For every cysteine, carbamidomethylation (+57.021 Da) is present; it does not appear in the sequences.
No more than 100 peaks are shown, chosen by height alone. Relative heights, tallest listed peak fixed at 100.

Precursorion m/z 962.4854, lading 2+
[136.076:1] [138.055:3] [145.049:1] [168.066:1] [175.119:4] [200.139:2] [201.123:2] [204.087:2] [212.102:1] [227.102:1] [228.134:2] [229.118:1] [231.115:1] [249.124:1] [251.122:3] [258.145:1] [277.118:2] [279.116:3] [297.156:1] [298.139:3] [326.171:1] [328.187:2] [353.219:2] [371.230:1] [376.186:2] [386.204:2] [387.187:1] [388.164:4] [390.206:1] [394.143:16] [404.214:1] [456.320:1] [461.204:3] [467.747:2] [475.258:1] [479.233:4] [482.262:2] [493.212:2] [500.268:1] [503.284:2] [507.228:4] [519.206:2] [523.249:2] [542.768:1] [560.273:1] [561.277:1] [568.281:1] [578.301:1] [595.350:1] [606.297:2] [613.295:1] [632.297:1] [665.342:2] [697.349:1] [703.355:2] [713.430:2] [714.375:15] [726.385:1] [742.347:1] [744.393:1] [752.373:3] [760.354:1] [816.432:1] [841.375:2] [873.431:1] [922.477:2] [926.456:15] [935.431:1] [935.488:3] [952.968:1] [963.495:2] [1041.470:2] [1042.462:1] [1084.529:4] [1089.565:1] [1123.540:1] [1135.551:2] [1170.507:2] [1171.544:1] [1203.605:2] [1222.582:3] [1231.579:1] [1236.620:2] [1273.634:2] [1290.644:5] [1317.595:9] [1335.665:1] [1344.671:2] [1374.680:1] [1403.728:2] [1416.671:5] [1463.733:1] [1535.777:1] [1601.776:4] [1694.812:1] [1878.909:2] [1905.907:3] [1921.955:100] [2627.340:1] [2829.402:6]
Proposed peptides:
- EFLAGALSSLSENSELEK 90%
Modified residues: none; Chemical formula: C83H134N20O32; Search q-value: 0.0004; Protein's organism: Nematostella vectensis; Precursor neutral mass: 1922.956 Da
Labelled peaks:
1222.582 y11
277.118 b2
1135.551 y10
500.268 y4-H2O
935.431 y8
1335.665 y12
390.206 b3
371.230 y3-H2O
258.145 y2-H2O
568.281 y10^2
249.124 a2
1463.733 y14

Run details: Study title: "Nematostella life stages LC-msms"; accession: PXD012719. The sample is from Nematostella vectensis. Proteolysis was carried out with trypsin. Measurements were performed with Q Exactive as the instrument. Fragment peaks have been charge-reduced to 1+ wherever their charge could be determined.